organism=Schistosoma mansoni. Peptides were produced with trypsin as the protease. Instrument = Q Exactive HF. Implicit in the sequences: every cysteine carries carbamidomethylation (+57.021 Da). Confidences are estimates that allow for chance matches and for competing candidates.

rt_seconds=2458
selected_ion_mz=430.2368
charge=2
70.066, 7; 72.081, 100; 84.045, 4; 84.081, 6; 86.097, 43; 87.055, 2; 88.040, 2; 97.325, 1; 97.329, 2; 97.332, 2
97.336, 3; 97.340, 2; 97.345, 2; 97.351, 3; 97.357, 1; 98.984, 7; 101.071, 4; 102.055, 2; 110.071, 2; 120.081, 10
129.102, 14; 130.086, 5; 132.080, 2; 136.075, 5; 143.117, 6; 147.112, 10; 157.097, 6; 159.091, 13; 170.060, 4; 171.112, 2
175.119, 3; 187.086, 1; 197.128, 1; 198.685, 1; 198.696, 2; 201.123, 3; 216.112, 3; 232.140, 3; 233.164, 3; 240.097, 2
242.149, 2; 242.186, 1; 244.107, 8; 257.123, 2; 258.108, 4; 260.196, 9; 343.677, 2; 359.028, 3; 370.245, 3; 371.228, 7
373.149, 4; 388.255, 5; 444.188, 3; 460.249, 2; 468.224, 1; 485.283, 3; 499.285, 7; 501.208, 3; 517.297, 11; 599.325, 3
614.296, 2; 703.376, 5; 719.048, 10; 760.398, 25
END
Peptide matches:
1) VGWEQLK	99%
Elemental formula: C40H62N10O11
Monoisotopic mass: 858.4600 Da
Error: -1.1 ppm
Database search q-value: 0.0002
Taxon: Schistosoma mansoni
Neutral mass: 858.459 Da
What each peak is: V immonium = 72.081; L/I immonium = 86.097; y6 = 760.398; a2 = 129.102; W immonium = 159.091; y4 = 517.297; y1 = 147.112; y2 = 260.196; int. GW = 244.107; y4-H2O = 499.285; y3-NH3 = 371.228; K-NH3 immonium = 84.081; b2 = 157.097; y1-NH3 = 130.086; y5 = 703.376; y3 = 388.255; E-H2O immonium = 84.045; Q immonium = 101.071; int. GWE = 373.149; int. EQ = 258.108; int. WEQ = 444.188; y3-H2O = 370.245; int. GWEQ = 501.208; int. GW-CO = 216.112; E immonium = 102.055; int. EQ-H2O = 240.097; int. QL = 242.149; y5-NH3++ = 343.677; y2-H2O = 242.186